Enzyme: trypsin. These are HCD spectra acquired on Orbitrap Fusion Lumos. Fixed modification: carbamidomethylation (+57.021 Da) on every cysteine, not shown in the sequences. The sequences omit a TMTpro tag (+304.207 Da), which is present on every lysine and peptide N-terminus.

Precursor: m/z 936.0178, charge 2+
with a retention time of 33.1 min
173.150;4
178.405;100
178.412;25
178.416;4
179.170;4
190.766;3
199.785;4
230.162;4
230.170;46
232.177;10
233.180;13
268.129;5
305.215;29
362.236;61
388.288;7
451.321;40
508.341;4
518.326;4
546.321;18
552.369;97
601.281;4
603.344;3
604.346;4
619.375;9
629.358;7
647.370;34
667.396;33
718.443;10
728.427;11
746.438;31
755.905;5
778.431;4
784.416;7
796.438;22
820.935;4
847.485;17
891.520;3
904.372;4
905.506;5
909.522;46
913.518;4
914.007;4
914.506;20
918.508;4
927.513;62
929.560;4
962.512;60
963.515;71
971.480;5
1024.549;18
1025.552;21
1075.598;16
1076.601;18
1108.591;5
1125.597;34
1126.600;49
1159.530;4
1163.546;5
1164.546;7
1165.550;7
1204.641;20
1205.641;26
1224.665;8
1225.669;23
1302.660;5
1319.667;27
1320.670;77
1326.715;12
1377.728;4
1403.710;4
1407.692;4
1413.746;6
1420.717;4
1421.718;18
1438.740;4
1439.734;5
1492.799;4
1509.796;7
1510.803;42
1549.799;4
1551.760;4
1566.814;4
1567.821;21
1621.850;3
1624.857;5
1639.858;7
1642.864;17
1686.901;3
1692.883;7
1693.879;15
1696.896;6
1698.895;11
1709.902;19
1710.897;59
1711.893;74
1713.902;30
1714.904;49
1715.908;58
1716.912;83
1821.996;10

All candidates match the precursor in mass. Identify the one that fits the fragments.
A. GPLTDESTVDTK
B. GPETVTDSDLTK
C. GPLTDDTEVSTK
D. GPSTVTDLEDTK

D. The counts of b and y ions that match are 8 for A, 6 for B, 6 for C and 19 for D.

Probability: 99%
Peak annotations:
cleaved tag: 305.22
b1: 362.24
y1: 451.32
a3: 518.33
b3: 546.32
y2: 552.37
int(PSTVTD): 601.28
a4: 619.38
b4-H2O: 629.36
b4: 647.37
y3: 667.40
a5: 718.44
b5-H2O: 728.43
b5: 746.44
y4-H2O: 778.43
y4: 796.44
b6: 847.49
y5-H2O: 891.52
y5: 909.52
parent-NH3++: 927.51
b7: 962.51
b7 iso1: 963.52
y6: 1024.55
y6 iso1: 1025.55
b8: 1075.60
b8 iso1: 1076.60
y7: 1125.60
b9: 1204.64
b9 iso1: 1205.64
y8: 1224.67
b10: 1319.67
b11: 1420.72
y11: 1509.80